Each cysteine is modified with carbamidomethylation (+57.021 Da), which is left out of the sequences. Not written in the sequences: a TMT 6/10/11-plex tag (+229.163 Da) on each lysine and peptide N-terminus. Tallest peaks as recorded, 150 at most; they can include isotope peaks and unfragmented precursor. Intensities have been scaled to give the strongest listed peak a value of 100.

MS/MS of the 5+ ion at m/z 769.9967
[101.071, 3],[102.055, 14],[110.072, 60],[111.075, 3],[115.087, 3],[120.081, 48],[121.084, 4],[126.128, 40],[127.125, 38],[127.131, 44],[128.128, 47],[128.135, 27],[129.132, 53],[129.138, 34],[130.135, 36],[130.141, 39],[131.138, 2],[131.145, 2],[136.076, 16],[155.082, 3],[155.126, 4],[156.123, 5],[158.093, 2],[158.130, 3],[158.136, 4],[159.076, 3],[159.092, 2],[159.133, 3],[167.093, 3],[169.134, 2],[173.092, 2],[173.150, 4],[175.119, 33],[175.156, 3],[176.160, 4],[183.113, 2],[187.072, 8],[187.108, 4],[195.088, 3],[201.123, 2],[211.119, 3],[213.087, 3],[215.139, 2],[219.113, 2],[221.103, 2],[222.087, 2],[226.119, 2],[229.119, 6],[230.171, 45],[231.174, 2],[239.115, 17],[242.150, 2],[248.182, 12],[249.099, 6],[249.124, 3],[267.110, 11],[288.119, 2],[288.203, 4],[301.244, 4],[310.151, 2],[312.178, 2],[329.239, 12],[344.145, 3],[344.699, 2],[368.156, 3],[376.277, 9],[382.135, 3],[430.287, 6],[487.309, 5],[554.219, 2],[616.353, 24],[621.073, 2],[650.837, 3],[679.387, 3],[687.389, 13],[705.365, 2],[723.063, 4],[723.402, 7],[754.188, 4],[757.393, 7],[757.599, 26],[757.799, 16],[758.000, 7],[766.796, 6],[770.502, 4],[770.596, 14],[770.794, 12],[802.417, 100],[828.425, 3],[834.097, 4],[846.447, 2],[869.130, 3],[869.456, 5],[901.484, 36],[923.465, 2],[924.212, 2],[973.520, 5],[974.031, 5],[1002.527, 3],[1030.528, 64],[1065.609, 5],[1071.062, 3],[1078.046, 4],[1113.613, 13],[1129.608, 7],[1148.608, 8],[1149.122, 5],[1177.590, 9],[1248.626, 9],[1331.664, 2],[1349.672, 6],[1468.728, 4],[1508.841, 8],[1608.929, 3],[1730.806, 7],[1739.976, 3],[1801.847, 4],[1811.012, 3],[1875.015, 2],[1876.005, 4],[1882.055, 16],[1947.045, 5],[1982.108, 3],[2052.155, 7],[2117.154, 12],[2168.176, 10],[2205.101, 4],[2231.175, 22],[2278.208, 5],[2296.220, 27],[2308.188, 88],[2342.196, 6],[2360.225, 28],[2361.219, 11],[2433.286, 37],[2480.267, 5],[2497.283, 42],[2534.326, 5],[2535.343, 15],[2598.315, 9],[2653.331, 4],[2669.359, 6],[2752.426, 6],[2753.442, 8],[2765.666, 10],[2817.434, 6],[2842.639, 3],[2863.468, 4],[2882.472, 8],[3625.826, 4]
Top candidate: VTGEADVEFATHEDAVAAMAKDKANM[+15.9949]QHR
P(correct): 0.60
Next best: VTGEADVEFATHEDAVAAMSKDKANMQHR, probability 0.25
Ion assignments (best match): y1 at 175.119; y2 at 312.178; y7 at 1129.608; y12 at 1875.015; y13^2 at 973.520; y16 at 2231.175; y17 at 2360.225; y18 at 2497.283; y19 at 2598.315; y20 at 2669.359; b1 at 329.239; b2 at 430.287; b3 at 487.309; b4 at 616.353; b5 at 687.389; b6 at 802.417; b7 at 901.484; b8 at 1030.528; b9 at 1177.590; b10 at 1248.626; b11 at 1349.672; b14 at 1730.806; b15 at 1801.847; y1-17 at 158.093; y7-64 at 1065.609; y10-64 at 1608.929; y11-64 at 1739.976; y12-64 at 1811.012; y13-64 at 1882.055; y15-64 at 2052.155; y17-64 at 2296.220; y17-18 at 2342.196; y18-64 at 2433.286; y18-17 at 2480.267; y19-64 at 2534.326; y21-64 at 2752.426; b11-18 at 1331.664; b12-18 at 1468.728; a1 at 301.244; a8 at 1002.527; AT-18 internal at 155.082; TG internal at 159.076; AT internal at 173.092; GE internal at 187.072; VE-28 internal at 201.123; TH-28 internal at 211.119; FA internal at 219.113; TH-18 internal at 221.103; VE internal at 229.119; TH internal at 239.115; AVA internal at 242.150; HE-18 internal at 249.099; HE internal at 267.110; TGE internal at 288.119; ATH internal at 310.151; DVE internal at 344.145; THE internal at 368.156; HED internal at 382.135; immonium Q at 101.071; immonium E at 102.055; immonium H at 110.072; immonium F at 120.081; intact tag at 230.171; reporter at 126.128; reporter at 127.125; reporter at 127.131; reporter at 128.128; reporter at 128.135; reporter at 129.132; reporter at 129.138; reporter at 130.135; reporter at 130.141; reporter at 131.138; reporter at 131.145; immonium H iso1 at 111.075; immonium F iso1 at 121.084; intact tag iso1 at 231.174; y12 iso1 at 1876.005; y17 iso1 at 2361.219; y21-64 iso1 at 2753.442

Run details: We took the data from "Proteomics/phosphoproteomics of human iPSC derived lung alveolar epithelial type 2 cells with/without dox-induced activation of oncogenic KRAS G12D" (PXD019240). The sample was taken from Homo sapiens. Recorded for this sample: strain: iPSC line with NKX2-1 GFP and SFTPC tdTomato reporters; material: iPSC-derived alveolar epithelial type 2 cells; genotype: doxycycline-inducible KRAS G12D in AAVS1; extract: whole proteome; tmt mix: doxycycline vs vehicle. Protease: trypsin. Mass spectrometer used: Q Exactive HF-X. Note that fragments of known charge are reported as if singly charged.